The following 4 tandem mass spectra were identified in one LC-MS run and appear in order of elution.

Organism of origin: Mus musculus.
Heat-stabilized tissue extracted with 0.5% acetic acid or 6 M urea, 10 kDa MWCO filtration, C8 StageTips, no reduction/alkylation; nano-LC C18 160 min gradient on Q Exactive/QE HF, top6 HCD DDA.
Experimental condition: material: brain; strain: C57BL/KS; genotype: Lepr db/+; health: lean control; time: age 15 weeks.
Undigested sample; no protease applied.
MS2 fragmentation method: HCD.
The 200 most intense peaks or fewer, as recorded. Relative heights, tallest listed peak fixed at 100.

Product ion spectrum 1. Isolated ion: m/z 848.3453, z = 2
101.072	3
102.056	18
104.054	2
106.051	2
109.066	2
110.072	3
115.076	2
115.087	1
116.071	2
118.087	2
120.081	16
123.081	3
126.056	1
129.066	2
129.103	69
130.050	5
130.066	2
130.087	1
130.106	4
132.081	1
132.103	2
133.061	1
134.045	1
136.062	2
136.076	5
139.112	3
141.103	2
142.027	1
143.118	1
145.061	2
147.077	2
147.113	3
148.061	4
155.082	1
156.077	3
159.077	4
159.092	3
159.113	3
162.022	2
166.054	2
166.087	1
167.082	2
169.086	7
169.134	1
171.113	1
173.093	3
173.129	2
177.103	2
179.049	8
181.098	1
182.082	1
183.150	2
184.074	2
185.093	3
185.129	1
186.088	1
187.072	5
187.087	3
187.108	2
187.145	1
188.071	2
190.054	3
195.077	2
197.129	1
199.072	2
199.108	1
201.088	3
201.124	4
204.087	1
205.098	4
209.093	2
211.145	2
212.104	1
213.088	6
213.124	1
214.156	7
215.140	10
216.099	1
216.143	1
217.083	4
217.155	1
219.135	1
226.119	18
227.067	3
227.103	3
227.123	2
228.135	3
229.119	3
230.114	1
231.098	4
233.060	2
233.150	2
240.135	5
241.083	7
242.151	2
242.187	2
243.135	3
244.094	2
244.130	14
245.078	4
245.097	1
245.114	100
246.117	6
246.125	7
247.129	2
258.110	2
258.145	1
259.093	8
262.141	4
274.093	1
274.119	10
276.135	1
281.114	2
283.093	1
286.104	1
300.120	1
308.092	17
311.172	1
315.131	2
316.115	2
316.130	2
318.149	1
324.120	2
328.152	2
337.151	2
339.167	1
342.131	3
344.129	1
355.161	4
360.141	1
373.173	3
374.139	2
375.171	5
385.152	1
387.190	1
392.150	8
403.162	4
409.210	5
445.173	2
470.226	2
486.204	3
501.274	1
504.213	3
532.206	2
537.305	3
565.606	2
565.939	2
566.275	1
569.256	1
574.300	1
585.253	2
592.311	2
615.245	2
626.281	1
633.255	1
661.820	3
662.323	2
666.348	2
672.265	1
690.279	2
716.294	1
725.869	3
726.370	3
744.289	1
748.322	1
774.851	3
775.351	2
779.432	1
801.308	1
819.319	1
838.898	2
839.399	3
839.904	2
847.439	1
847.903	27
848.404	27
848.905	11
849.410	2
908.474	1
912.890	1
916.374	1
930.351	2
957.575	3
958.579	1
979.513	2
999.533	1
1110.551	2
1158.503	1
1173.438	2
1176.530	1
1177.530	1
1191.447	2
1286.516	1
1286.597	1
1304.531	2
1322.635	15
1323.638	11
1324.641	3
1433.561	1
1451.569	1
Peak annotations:
m/z 148.061: y1 +E
m/z 245.114: y2 +P
m/z 392.150: y3 +M(+15.99)
m/z 748.322: y7
m/z 274.119: b2 +SW
m/z 403.162: b3 +E
m/z 532.206: b4 +E
m/z 633.255: b5 +T
m/z 819.319: b7 +EG
m/z 1191.447: b11
m/z 1304.531: b12 +L
m/z 1451.569: b13 +M(+15.99)
m/z 130.050: y1-H2O
m/z 227.103: y2-H2O
m/z 328.152: y3-CH4SO
m/z 374.139: y3-H2O
m/z 916.374: y9-H2O
m/z 385.152: b3-H2O
m/z 615.245: b5-H2O
m/z 744.289: b6-H2O
m/z 801.308: b7-H2O
m/z 930.351: b8-H2O
m/z 1173.438: b11-H2O
m/z 1286.516: b12-H2O
m/z 1433.561: b13-H2O
m/z 246.125: a2
m/z 375.171: a3
m/z 504.213: a4
m/z 228.135: internal GGL
m/z 244.094: internal EGG
m/z 316.115: internal EGE
m/z 318.149: internal GLM(+15.99)
m/z 342.131: internal EET-H2O
m/z 360.141: internal EET
m/z 445.173: internal WEE
m/z 102.056: E immonium
m/z 104.054: M immonium
m/z 159.092: W immonium
m/z 246.117: y2 iso1
m/z 247.129: a2 iso1
Peptide: SWEETEGEEGGLM(+15.99)PE - 0.99
Modifications: oxidation on M13 | Explained intensity: 28% | Protein: Pro-thyrotropin-releasing hormone (Trh, Q62361) | Taxon: Mus musculus

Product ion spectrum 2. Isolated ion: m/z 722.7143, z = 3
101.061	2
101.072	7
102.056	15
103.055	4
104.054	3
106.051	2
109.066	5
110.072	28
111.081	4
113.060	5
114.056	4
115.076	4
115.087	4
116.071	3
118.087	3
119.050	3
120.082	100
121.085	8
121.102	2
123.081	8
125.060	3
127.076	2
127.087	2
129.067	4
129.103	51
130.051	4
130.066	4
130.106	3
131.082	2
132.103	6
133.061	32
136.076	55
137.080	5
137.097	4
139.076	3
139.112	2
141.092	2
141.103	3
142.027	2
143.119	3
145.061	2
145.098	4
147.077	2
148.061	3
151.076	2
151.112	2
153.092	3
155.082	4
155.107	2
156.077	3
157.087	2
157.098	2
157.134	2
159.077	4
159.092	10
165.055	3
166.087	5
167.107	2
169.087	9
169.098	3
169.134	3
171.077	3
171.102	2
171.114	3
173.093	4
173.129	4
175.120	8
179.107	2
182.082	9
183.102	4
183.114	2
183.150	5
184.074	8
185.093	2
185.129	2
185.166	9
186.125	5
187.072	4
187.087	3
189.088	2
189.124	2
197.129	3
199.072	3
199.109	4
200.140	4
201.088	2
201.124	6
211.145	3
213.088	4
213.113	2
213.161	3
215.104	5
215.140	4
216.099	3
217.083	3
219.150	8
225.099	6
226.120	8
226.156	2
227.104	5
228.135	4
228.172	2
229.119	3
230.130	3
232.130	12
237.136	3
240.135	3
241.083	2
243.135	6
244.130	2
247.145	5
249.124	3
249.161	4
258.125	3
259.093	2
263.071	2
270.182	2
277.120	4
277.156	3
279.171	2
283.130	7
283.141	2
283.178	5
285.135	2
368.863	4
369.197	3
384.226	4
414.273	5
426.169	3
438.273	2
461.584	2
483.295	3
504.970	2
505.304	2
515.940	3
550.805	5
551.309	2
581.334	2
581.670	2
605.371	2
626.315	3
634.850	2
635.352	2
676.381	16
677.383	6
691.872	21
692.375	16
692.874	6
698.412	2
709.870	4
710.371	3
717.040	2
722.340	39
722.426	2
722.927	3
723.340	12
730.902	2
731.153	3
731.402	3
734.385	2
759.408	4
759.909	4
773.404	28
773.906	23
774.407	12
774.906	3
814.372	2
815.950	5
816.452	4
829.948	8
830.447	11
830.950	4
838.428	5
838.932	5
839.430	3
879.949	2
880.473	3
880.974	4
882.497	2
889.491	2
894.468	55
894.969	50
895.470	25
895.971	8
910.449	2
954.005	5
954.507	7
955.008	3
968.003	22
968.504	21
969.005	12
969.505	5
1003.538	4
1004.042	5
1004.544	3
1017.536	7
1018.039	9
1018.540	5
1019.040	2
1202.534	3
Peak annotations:
m/z 133.061: y1 +N
m/z 232.130: y2 +V
m/z 228.135: b2 +VQ
m/z 698.412: b6
m/z 550.805: b10^2
m/z 634.850: b12^2 +PA
m/z 691.872: b13^2 +N
m/z 773.404: b14^2 +Y
m/z 829.948: b15^2 +I
m/z 894.468: b16^2 +E
m/z 968.003: b17^2 +F
m/z 1017.536: b18^2 +V
m/z 215.104: y2-NH3
m/z 200.140: a2
m/z 717.040: parent-NH3^3
m/z 131.082: internal TG-CO
m/z 141.103: internal PA-CO
m/z 159.077: internal TG
m/z 169.098: internal PA
m/z 183.150: internal LP-CO
m/z 211.145: internal LP
m/z 215.140: internal IE-CO
m/z 219.150: internal FV-CO
m/z 243.135: internal IE
m/z 247.145: internal FV
m/z 249.124: internal EF-CO
m/z 249.161: internal YI-CO
m/z 277.120: internal EF
m/z 277.156: internal YI
m/z 283.141: internal PAN
m/z 101.072: Q immonium
m/z 102.056: E immonium
m/z 104.054: M immonium
m/z 120.082: F immonium
m/z 136.076: Y immonium
m/z 121.085: F immonium iso1
m/z 137.080: Y immonium iso1
m/z 551.309: b10^2 iso1
m/z 635.352: b12^2 iso1
m/z 692.375: b13^2 iso1
m/z 692.874: b13^2 iso2
m/z 773.906: b14^2 iso1
m/z 774.407: b14^2 iso2
m/z 774.906: b14^2 iso3
m/z 830.447: b15^2 iso1
m/z 830.950: b15^2 iso2
m/z 894.969: b16^2 iso1
m/z 895.470: b16^2 iso2
m/z 895.971: b16^2 iso3
m/z 968.504: b17^2 iso1
m/z 969.005: b17^2 iso2
m/z 969.505: b17^2 iso3
m/z 1018.039: b18^2 iso1
m/z 1018.540: b18^2 iso2
m/z 1019.040: b18^2 iso3
Peptide: VQRTGRTGMLPANYIEFVN - 0.90
Modifications: none | Explained intensity: 52% | Protein: LIM zinc-binding domain-containing Nebulette (Nebl, Q9DC07) | Taxon: Mus musculus

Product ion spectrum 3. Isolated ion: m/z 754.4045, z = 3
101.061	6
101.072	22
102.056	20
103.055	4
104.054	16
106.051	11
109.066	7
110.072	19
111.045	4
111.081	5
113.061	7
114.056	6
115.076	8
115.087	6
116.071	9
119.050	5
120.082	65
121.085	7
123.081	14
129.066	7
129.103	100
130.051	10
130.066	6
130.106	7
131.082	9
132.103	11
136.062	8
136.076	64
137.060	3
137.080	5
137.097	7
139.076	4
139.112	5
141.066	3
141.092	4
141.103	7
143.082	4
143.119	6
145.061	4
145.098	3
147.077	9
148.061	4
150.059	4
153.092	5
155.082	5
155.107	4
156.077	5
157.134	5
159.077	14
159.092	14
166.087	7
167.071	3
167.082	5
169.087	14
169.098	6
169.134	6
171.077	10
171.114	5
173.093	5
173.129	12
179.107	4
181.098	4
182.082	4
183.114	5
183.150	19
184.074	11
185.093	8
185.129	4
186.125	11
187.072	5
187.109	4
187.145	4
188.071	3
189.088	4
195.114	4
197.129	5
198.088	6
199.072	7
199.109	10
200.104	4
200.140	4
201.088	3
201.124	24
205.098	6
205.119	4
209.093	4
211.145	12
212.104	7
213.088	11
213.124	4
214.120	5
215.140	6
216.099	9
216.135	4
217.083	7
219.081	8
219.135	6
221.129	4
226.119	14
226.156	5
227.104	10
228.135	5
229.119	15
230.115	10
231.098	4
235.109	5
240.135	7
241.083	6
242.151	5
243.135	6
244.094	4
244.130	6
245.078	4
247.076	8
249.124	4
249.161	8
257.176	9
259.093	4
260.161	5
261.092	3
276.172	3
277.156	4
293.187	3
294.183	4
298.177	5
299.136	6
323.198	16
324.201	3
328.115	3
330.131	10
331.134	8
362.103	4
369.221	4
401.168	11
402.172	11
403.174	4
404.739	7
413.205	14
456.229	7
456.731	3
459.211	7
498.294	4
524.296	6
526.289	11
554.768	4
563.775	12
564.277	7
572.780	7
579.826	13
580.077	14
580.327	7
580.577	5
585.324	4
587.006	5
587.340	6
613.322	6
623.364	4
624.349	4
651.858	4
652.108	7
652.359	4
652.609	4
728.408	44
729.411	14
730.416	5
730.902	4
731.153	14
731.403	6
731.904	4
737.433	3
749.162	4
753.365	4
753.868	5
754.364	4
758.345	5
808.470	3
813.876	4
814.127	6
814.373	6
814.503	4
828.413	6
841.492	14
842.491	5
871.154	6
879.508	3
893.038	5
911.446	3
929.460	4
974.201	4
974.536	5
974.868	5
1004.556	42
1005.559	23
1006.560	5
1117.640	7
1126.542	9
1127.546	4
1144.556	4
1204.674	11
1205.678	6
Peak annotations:
m/z 106.051: y1 +S
m/z 205.119: y2 +V
m/z 728.408: y7
m/z 841.492: y8 +I
m/z 1004.556: y9 +Y
m/z 1117.640: y10 +I
m/z 1204.674: y11 +S
m/z 211.145: b2 +PL
m/z 298.177: b3 +S
m/z 413.205: b4 +D
m/z 526.289: b5 +I
m/z 613.322: b6 +S
m/z 828.413: b8 +SQ
m/z 929.460: b9 +T
m/z 1144.556: b11 +QS
m/z 187.109: y2-H2O
m/z 911.446: b9-H2O
m/z 1126.542: b11-H2O
m/z 183.150: a2
m/z 498.294: a5
m/z 585.324: a6
m/z 524.296: internal PRGVN
m/z 623.364: internal PRGVNV
m/z 101.072: Q immonium
m/z 136.076: Y immonium
m/z 137.080: Y immonium iso1
m/z 729.411: y7 iso1
m/z 730.416: y7 iso2
m/z 842.491: y8 iso1
m/z 1005.559: y9 iso1
m/z 1006.560: y9 iso2
m/z 1127.546: b11-H2O iso1
m/z 1205.678: y11 iso1
Peptide: PLSDISSQTQSIYIPRGVNVS - 0.99
Modifications: none | Explained intensity: 24% | Protein: V-type proton ATPase catalytic subunit A (Atp6v1a, P50516) | Taxon: Mus musculus

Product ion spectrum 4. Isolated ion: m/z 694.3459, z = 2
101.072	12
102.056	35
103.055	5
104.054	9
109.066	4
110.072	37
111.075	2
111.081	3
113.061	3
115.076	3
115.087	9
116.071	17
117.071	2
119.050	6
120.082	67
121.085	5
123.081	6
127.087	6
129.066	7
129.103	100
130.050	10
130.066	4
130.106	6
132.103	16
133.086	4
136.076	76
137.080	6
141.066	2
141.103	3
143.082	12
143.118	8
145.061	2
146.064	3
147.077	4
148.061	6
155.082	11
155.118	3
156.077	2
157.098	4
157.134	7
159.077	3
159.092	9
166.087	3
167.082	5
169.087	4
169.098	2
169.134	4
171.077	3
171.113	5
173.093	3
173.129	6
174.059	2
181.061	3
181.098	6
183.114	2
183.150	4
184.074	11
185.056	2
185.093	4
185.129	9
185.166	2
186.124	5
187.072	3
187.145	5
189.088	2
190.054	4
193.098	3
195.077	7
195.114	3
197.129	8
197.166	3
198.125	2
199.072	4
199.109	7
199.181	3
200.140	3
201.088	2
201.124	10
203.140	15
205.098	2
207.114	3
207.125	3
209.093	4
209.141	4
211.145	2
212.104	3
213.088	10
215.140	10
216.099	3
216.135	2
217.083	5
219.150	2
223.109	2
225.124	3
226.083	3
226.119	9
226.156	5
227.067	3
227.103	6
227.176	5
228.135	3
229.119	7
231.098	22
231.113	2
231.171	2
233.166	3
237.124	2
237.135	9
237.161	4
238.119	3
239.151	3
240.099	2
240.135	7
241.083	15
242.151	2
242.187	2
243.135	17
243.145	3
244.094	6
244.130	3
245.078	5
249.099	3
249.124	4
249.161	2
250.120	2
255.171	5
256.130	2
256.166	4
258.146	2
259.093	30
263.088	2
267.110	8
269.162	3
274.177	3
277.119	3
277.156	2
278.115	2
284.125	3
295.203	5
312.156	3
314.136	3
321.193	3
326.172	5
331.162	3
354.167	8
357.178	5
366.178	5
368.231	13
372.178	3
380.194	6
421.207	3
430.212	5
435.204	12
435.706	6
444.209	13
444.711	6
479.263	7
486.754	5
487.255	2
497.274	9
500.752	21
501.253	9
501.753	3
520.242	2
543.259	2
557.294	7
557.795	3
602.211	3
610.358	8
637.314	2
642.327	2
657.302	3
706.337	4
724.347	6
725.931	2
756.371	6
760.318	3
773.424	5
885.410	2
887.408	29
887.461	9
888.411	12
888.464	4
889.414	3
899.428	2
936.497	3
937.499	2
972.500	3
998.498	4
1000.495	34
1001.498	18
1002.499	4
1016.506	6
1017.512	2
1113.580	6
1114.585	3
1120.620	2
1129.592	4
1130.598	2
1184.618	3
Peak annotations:
m/z 132.103: y1 +L
m/z 231.171: y2 +V
m/z 368.231: y3 +H
m/z 497.274: y4 +E
m/z 610.358: y5 +I
m/z 773.424: y6 +Y
m/z 887.461: y7 +N
m/z 1016.506: y8 +E
m/z 1129.592: y9 +L
m/z 259.093: b2 +EE
m/z 372.178: b3 +L
m/z 479.263: y4-H2O
m/z 998.498: y8-H2O
m/z 241.083: b2-H2O
m/z 354.167: b3-H2O
m/z 760.318: b6-H2O
m/z 102.056: a1
m/z 231.098: a2
m/z 357.178: internal LEN
m/z 366.178: internal EHV
m/z 380.194: internal IEH
m/z 520.242: internal LENY
m/z 543.259: internal YIEH
m/z 110.072: H immonium
m/z 136.076: Y immonium
m/z 111.075: H immonium iso1
m/z 137.080: Y immonium iso1
m/z 888.464: y7 iso1
m/z 1017.512: y8 iso1
m/z 1130.598: y9 iso1
Peptide: EELENYIEHVL - 0.99
Modifications: none | Explained intensity: 25% | Protein: Neurosecretory protein VGF (Vgf, Q0VGU4) | Taxon: Mus musculus